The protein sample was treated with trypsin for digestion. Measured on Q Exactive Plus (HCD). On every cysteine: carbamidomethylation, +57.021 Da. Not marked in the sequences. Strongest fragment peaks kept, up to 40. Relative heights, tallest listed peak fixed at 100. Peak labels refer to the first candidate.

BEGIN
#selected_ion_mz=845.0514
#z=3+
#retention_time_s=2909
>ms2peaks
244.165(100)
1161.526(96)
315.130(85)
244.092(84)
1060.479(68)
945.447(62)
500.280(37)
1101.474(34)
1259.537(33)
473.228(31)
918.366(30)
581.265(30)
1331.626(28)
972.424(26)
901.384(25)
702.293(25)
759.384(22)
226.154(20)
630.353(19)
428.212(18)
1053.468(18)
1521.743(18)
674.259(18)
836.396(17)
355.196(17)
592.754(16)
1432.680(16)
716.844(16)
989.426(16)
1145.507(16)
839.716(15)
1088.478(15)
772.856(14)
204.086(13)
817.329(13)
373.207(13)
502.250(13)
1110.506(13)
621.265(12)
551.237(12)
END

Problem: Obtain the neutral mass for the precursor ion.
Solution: The value is 2532.132 Da, the product of (m/z − 1.00728) and 3.

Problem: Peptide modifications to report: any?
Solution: No, nothing to report.

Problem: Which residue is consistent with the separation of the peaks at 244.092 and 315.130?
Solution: Gap of 71.038 observed, consistent with residue mass 71.037 for alanine (A).

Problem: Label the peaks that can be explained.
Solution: 244.165 = y2 +PK, 373.207 = y3 +E, 502.250 = y4 +E, 630.353 = y5 +K, 759.384 = y6 +E, 945.447 = y8 +GE, 473.228 = y8^2+, 1060.479 = y9 +D, 1161.526 = y10 +T, 581.265 = y10^2+, 1331.626 = y12 +GL, 1432.680 = y13 +T, 716.844 = y13^2+, 989.426 = y18^2+, 1053.468 = y19^2+ +K, 244.092 = b2 +DQ, 315.130 = b3 +A, 428.212 = b4 +L, 901.384 = b8, 972.424 = b9 +A, 1101.474 = b10 +E, 551.237 = b10^2+, 1259.537 = b12 +TG, 1145.507 = b21^2+, 226.154 = y2-H2O, 355.196 = y3-H2O, 772.856 = y14-NH3^2+, 592.754 = b11-H2O^2+, 621.265 = b12-H2O^2+

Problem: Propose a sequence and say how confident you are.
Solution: DQALKDDDAETGLTDGEEKEEPK
Conf.: 99%

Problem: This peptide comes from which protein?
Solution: Synaptotagmin-1 (Syt1, P46096), residues 115 to 137.

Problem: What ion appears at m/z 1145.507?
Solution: The signal at m/z 1145.507 is annotated b21^2+: the first 21 residues (DQALKDDDAETGLTDGEEKEE), charge 2+.